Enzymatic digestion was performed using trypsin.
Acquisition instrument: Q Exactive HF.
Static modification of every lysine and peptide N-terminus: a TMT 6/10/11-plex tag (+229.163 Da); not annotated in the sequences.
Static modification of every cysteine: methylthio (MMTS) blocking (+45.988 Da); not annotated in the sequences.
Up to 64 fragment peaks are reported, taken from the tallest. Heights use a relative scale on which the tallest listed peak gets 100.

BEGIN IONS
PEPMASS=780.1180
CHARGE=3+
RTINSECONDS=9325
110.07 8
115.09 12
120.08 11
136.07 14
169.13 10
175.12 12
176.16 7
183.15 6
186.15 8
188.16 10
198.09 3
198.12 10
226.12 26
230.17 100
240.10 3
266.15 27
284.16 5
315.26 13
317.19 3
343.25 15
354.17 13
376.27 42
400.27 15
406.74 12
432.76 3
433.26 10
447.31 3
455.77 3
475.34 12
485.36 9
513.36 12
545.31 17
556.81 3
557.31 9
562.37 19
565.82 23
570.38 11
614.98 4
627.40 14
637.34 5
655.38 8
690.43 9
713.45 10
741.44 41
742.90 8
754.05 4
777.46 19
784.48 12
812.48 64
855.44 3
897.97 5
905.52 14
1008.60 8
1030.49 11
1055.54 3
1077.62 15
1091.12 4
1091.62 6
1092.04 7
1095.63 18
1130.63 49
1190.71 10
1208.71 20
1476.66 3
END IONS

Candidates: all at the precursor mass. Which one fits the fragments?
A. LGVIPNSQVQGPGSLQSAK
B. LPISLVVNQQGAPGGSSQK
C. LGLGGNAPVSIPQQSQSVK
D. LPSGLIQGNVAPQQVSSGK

(C)
Matched b and y ions per candidate: 4 for A, 3 for B, 18 for C and 5 for D.

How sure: 0.99
Assignments: int PQ-CO 198.12; int PQ 226.12; whole tag 230.17; int PVS-H2O 266.15; int PVS 284.16; a1 315.26; b1 343.25; int PQQ 354.17; y1 376.27; b2 400.27; y2 475.34; a3 485.36; b3 513.36; y8-H2O 2+ 556.81; y8-NH3 2+ 557.31; y3 562.37; y8 2+ 565.82; b4 570.38; b5 627.40; y4 690.43; a6 713.45; b6 741.44; y5 777.46; a7 784.48; b7 812.48; y6 905.52; b9 1008.60; b10-H2O 1077.62; b10 1095.63; y8 1130.63; b11-H2O 1190.71; b11 1208.71